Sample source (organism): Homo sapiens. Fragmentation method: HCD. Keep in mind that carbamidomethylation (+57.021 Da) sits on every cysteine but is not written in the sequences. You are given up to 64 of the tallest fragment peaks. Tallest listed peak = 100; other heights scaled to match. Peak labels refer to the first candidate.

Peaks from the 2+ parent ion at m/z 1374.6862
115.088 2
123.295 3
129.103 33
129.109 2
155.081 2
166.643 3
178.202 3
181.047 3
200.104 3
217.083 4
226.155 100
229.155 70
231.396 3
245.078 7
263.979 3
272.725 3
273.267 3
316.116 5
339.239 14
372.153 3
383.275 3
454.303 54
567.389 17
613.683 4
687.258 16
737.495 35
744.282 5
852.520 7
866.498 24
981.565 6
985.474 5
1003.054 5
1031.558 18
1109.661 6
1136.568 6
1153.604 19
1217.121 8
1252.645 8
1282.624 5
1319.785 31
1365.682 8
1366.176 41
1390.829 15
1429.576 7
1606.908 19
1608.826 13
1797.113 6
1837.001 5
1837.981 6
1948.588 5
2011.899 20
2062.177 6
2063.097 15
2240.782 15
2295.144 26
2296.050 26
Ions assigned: {"y2 +PL": 229.155, "y4 +PK": 454.303, "y5 +L": 567.389, "y7 +GL": 737.495, "y8 +D": 852.520, "y9 +E": 981.565, "y10 +K": 1109.661, "y12 +PL": 1319.785, "y13 +A": 1390.829, "y15 +SE": 1606.908, "y17 +TE": 1837.001, "y19²⁺ +PA": 1003.054, "y20²⁺ +G": 1031.558, "y23²⁺ +QNE": 1217.121, "y24²⁺ +A": 1252.645, "b2 +DE": 245.078, "b3 +A": 316.116, "b6 +QNE": 687.258, "b7 +G": 744.282, "b14": 1429.576, "b19": 2011.899, "y3-H2O": 339.239, "a2": 217.083, "prec-H2O²⁺": 1365.682, "prec-NH3²⁺": 1366.176, "GP internal": 155.081, "AQ internal": 200.104, "PK internal": 226.155, "QNE internal": 372.153}
Rank 1: DEAQNEGPATESEAPLKEDGLLPKPL (secure, 99%)
Mods: none
Molecular formula: C118H190N30O45
Calculated monoisotopic mass: 2747.3501 Da
Error: +2.8 ppm
Bond coverage: 15 of 25
Precursor neutral mass: 2747.358 Da
Order not fixed by the main ion series: D1-E2, Q4-E6, P8-A9, T10-E11, S12-E13, P15-L16, G20-L21, P23-K24, P25-L26